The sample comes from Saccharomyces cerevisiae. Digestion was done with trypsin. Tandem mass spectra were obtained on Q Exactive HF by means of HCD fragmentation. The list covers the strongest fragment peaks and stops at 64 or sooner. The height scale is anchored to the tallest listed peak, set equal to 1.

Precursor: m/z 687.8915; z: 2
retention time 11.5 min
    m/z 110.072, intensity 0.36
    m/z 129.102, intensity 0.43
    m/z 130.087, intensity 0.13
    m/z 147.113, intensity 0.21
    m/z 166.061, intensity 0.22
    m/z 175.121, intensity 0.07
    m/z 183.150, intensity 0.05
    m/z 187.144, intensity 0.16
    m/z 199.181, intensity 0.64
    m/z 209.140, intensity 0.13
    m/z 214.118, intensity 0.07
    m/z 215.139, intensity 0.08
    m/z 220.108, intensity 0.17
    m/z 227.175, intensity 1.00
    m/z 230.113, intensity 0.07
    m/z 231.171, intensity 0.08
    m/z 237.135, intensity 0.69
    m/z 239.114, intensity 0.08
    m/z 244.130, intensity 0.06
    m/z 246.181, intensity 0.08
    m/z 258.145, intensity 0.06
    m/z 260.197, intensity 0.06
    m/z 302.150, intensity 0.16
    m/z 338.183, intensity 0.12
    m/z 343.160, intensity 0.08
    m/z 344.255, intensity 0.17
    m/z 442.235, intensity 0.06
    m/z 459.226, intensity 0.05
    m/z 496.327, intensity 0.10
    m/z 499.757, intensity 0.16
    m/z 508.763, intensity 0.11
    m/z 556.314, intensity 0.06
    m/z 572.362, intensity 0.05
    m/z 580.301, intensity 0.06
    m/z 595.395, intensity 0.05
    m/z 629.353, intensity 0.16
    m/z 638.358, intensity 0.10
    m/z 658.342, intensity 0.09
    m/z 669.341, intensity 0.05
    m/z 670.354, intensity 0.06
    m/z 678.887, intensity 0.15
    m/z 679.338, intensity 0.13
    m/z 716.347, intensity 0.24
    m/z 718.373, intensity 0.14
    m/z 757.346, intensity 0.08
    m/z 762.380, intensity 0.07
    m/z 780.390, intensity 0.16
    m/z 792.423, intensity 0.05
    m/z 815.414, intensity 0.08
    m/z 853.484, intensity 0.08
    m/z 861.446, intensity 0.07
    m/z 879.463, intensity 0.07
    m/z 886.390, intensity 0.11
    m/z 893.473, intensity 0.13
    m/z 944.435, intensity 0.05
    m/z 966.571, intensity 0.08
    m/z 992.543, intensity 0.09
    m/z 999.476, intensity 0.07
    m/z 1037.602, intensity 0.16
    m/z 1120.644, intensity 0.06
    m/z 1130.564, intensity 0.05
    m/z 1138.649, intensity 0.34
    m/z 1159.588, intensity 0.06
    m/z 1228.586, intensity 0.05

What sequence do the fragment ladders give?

Since the precursor at m/z 687.8915 has charge 2+, its neutral mass is 1373.768 Da.

y series from the C-terminal end, starting value H2O + H+ (19.018):
y1 147.113: +128.095 = K
y2 246.181: +99.068 = V
y4 496.327: +250.146 = a mass that would fit H + L/I
y5 595.395: +99.068 = V
y7 853.484: +258.089 = perhaps E + E
y8 966.571: +113.087 = L/I
y9 1037.602: +71.031 = A
y10 1138.649: +101.047 = T
Mass difference, last y ion to MH+: 236.13 = a mass that would fit H + V

Here is the b series, read from the N-terminus and starting from a proton (1.007):
b2 237.135: +236.128 = a mass that would fit H + V
b3 338.183: +101.048 = T
b 780.390: +442.207 = a gap of unknown composition
b 879.463: +99.073 = V

Sequence with mass gaps: [236.128 Da]TAL[258.089 Da]V[250.146 Da]VK. Each L may be isoleucine.

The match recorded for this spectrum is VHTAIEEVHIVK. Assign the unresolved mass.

236.128 Da is VH, whose residues add up to 236.127.
258.089 Da is EE, whose residues add up to 258.085.
250.146 Da is HI, whose residues add up to 250.143.
Calculated mass 1373.767 Da; observed 1373.768 Da.

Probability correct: 99%
Annotated peaks: 110.072: immonium H, 129.102: y1-H2O, 130.087: y1-NH3, 147.113: y1, 209.140: a2, 237.135: b2, 246.181: y2, 338.183: b3, 496.327: y4, 499.757: b9-H2O++, 508.763: b9++, 595.395: y5, 629.353: y11-H2O++, 638.358: y11++, 678.887: p-H2O++, 762.380: b7-H2O, 780.390: b7, 853.484: y7, 861.446: b8-H2O, 879.463: b8, 966.571: y8, 1037.602: y9, 1120.644: y10-H2O, 1138.649: y10